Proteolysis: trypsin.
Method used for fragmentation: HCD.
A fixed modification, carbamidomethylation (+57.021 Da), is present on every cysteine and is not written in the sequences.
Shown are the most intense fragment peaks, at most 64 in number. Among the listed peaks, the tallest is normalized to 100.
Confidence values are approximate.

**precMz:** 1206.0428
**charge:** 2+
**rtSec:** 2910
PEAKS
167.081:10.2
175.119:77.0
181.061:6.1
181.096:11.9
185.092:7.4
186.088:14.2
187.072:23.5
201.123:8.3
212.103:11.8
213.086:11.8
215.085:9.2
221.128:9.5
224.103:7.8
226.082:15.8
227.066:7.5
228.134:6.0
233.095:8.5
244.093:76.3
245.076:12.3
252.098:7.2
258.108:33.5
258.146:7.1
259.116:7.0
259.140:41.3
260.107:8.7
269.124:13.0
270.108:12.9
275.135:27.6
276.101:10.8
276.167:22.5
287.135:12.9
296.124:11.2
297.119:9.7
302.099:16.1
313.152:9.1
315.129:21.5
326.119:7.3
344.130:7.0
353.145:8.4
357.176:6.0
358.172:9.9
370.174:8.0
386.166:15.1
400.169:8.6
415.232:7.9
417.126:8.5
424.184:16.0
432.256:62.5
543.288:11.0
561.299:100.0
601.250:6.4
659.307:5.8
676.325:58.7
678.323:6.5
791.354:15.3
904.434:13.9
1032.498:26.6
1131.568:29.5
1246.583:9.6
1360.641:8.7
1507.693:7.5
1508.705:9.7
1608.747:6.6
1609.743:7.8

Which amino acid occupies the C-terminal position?
R, arginine.

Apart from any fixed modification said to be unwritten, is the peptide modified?
Nope.

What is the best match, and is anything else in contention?
AADQMTGQTFNDVGALDDEGVTR
P(correct): 0.99
Other candidates: nothing close

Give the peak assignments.
561.299 = y5, 175.119 = y1, 244.093 = internal-DQ, 432.256 = y4, 676.325 = y6, 259.140 = y2-17, 258.108 = b3, 1131.568 = y11, 1032.498 = y10, 187.072 = internal-AD, 276.167 = y2, 315.129 = internal-ADQ, 302.099 = internal-DEG, 791.354 = y7, 386.166 = b4, 186.088 = internal-GQ, 904.434 = y8, 269.124 = internal-TGQ-18, 287.135 = internal-TGQ, 245.076 = internal-DE, 543.288 = y5-18, 358.172 = a4, 1508.705 = y14 isotope, 1246.583 = y12, 215.085 = internal-MT-18, 260.107 = internal-QM, 1360.641 = y13, 417.126 = internal-DDEG, 233.095 = internal-MT, 201.123 = internal-VT, 415.232 = y4-17, 1609.743 = y15 isotope, 1507.693 = y14, 227.066 = internal-DE-18, 258.146 = internal-GVT, 1608.747 = y15, 357.176 = internal-GALD, 228.134 = internal-VGA, 659.307 = y6-17

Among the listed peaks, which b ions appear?
b3 and b4.

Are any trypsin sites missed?
No, none.